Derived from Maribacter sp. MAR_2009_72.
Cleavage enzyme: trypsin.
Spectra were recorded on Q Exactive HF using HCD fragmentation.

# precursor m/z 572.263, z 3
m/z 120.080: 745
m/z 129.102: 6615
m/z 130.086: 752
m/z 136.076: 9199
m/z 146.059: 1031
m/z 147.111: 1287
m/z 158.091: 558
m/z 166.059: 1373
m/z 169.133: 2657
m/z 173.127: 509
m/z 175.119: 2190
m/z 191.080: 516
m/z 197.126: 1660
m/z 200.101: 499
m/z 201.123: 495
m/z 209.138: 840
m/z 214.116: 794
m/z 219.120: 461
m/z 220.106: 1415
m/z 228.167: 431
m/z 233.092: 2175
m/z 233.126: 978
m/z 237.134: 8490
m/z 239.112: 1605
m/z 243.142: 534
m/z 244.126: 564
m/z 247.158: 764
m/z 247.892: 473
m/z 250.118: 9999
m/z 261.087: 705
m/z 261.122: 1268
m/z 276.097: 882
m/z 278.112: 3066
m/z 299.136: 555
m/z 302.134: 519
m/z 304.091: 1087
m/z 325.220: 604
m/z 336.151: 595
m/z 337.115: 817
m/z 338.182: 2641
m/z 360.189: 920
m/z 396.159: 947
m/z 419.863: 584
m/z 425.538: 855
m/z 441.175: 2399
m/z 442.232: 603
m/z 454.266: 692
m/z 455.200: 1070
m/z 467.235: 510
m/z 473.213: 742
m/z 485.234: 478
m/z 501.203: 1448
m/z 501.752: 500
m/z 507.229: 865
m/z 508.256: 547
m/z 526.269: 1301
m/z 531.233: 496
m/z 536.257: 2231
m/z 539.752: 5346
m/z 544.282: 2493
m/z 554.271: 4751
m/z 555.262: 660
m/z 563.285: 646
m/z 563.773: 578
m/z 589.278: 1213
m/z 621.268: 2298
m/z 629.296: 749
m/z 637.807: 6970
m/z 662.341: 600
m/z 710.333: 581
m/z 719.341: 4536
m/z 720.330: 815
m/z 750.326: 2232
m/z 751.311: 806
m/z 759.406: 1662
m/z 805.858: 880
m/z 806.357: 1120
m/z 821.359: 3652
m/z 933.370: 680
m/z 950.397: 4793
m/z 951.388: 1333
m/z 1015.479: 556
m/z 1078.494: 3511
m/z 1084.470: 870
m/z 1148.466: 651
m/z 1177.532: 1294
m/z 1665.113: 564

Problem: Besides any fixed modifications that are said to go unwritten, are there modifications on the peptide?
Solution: The answer is no.

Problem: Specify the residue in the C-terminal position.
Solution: Arginine (R).

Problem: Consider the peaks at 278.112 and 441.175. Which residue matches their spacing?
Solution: A gap of 163.063 fits tyrosine (Y), residue mass 163.063.

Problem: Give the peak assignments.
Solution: imm. Y (136.076), y1-NH3 (158.091), internal PV-CO (169.133), y1 (175.119), internal PV (197.126), internal YP-CO (233.126), a2 (250.118), b2-NH3 (261.087), internal YP (261.122), b2 (278.112), y5-H2O(2+) (302.134), internal PVK (325.220), internal YPV (360.189), b3 (441.175), internal PVKE (454.266), y4 (507.229), y9-NH3(2+) (531.233), y9(2+) (539.752), y10(2+) (589.278), y5 (621.268), y11-NH3(2+) (629.296), y11(2+) (637.807), y12-H2O(2+) (710.333), y12(2+) (719.341), y6 (750.326), y7 (821.359), y8-NH3 (933.370), y8 (950.397), y9 (1078.494)

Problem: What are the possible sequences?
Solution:
- NYYPVKEAENSNMR | 0.90

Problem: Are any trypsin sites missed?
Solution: The number of missed sites is 1: after K6.